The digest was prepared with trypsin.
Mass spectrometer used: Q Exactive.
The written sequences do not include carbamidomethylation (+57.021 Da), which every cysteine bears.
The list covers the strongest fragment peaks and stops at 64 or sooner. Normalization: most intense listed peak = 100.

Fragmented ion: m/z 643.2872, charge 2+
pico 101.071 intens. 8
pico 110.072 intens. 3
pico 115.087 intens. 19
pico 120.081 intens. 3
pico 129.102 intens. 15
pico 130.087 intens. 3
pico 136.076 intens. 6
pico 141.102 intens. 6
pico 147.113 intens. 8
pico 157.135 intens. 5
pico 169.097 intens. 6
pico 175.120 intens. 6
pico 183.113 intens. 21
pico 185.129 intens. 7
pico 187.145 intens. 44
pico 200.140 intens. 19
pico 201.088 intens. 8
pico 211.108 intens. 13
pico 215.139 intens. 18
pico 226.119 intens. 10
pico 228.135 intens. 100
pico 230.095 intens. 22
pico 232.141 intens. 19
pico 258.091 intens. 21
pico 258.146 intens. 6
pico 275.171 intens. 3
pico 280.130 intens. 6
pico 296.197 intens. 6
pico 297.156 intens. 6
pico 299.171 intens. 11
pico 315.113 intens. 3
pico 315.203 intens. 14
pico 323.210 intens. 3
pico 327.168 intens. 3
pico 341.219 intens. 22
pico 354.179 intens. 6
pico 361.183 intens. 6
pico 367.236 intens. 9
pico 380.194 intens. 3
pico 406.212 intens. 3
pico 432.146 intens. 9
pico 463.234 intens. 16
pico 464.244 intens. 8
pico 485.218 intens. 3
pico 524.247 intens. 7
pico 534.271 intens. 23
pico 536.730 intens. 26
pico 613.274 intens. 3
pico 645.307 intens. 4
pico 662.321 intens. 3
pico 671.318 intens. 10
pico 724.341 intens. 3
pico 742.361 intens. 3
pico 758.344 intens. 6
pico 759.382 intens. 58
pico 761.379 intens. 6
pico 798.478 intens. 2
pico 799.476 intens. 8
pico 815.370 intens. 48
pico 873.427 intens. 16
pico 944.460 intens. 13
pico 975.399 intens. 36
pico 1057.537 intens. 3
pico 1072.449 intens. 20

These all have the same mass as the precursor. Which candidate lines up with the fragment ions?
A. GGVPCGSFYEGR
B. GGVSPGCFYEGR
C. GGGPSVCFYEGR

A fits best.

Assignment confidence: 0.99
Peak identities:
175.120,y1
232.141,y2
361.183,y3
524.247,y4
671.318,y5
758.344,y6
815.370,y7
975.399,y8
1072.449,y9
536.730,y9^2
315.113,int(PCG)
120.081,immonium F
136.076,immonium Y
Likely interfering peptide: LNLANPQAGMQK, charge 2, m/z 642.84; its peaks: y1 147.113, b2 228.135, y2 275.171, b3 341.219, y3 406.212, y4 463.234, y5 534.271, y7 759.382, y8 873.427, y9 944.460